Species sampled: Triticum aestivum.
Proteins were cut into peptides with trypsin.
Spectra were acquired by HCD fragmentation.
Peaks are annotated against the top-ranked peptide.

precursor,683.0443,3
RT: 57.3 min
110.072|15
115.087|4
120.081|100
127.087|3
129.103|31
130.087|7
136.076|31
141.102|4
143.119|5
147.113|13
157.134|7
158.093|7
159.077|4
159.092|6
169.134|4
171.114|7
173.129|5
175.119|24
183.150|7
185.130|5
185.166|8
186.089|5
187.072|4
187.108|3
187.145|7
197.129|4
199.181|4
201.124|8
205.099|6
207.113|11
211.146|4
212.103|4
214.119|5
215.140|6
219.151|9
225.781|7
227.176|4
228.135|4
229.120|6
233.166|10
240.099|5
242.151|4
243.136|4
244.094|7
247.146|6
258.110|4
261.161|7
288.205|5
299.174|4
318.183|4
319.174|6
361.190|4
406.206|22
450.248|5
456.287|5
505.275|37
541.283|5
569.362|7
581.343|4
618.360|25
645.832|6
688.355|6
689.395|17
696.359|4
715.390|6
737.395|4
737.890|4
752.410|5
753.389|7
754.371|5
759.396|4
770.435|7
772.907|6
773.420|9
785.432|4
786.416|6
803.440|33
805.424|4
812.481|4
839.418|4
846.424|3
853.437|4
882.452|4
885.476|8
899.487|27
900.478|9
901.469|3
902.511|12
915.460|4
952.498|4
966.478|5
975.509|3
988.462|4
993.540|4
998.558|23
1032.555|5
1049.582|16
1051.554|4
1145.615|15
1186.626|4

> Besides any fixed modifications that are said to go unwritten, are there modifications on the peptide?
None to report.

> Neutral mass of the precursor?
With 1.00728 as the proton mass, (m/z − 1.00728) × 3 = 2046.111 Da.

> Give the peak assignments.
y1 175.119, y3 319.174, y4 406.206, y5 505.275, y6 618.360, y7 689.395, y8 803.440, y9 902.511, y10 1049.582, y13^2 696.359, b4 456.287, b5 569.362, b7 770.435, b8 899.487, b8^2 450.248, b9 998.558, b10 1145.615, b13^2 715.390, y1-NH3 158.093, y8-H2O 785.432, y8-NH3 786.416, y9-NH3 885.476, y10-NH3 1032.555, b8-NH3 882.452, AL-CO internal 157.134, LS-CO internal 173.129, AL internal 185.130, NA internal 186.089, VS internal 187.108, LS internal 201.124, VN internal 214.119, VF-CO internal 219.151, LD internal 229.120, NE internal 244.094, VF internal 247.146, NAL internal 299.174, FVN internal 361.190, imm. F 120.081

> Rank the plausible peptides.
KLDVLSNEVFVNALVSSGR (confidence 0.99)

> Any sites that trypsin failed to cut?
Yes: after K1 (1 in all).

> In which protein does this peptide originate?
Fructose-1,6-bisphosphatase, cytosolic (CFC21_037065, A0A9R1G0Q2), residues 75 to 93 (other genes whose proteins hold it: 1).

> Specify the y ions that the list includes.
y1, y3, y4, y5, y6, y7, y8, y9, y10 and y13.